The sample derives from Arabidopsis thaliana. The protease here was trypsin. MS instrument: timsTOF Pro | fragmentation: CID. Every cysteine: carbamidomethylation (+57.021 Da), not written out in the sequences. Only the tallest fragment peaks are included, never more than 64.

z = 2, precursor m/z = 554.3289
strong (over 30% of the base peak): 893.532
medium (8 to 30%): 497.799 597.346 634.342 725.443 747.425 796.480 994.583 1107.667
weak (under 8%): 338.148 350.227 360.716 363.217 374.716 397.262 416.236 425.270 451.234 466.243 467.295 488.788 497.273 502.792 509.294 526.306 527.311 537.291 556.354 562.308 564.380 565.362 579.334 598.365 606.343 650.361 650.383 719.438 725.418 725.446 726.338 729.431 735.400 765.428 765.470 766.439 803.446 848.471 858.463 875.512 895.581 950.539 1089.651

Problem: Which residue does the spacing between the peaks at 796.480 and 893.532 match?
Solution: The observed gap, 97.052, agrees with the residue mass of proline (P), 97.053.

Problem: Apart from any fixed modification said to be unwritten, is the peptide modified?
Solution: None.

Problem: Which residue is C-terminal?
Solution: Residue: lysine (K).

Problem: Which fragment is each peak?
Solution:
397.26	y(3)
526.31	y(4)
597.35	y(5)
725.44	y(6)
796.48	y(7)
893.53	y(8)
994.58	y(9)
497.80	y(9)^2+
848.47	b(8)
579.33	y(5)-H2O
488.79	y(9)-H2O^2+
1107.67	prec
338.15	int(AEH)
451.23	int(AEHI)
634.34	int(PAKAEH)

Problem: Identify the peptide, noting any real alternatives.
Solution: ITPAKAEHIK 99%

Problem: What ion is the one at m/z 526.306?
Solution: The ion observed at m/z 526.306 is y(4). It represents the last 4 residues (EHIK), charge 1+.

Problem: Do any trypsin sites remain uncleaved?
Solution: n = 1; after K5.

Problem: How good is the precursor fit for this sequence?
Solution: Referenced to the computed m/z of 554.3297, the error is -1.4 ppm.

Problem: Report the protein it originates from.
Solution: PHD finger protein ALFIN-LIKE 6 (AL6, Q8S8M9), residues 233 to 242 (shared; other genes: 4).